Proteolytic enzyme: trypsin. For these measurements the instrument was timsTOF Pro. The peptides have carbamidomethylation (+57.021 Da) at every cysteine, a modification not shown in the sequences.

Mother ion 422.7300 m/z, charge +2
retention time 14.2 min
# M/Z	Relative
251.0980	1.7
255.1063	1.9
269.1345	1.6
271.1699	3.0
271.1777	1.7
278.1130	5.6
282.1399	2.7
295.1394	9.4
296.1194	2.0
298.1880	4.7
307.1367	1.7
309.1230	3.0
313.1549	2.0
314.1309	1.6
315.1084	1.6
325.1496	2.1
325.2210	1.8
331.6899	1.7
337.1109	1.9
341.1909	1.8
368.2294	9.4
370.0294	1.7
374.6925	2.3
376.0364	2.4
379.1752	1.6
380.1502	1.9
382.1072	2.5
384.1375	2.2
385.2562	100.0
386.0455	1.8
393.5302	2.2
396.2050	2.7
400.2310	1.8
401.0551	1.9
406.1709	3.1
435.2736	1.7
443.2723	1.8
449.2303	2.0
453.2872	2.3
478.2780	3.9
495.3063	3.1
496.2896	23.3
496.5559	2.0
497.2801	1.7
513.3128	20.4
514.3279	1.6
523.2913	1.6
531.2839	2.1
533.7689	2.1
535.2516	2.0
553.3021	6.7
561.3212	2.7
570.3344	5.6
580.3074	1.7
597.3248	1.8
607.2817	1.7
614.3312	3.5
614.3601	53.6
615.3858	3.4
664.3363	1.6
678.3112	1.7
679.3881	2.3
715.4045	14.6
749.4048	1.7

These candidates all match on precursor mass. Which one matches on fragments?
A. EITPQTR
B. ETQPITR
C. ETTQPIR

It's C: ETTQPIR.

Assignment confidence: 99%
Marked peaks: y3+ = 385.2562; y5+ = 614.3601; y4-NH3+ = 496.2896; y4+ = 513.3128; y6+ = 715.4045; y3-NH3+ = 368.2294; y4-H2O+ = 495.3063; y5-NH3+ = 597.3248; y2-NH3+ = 271.1777; b3-H2O+ = 314.1309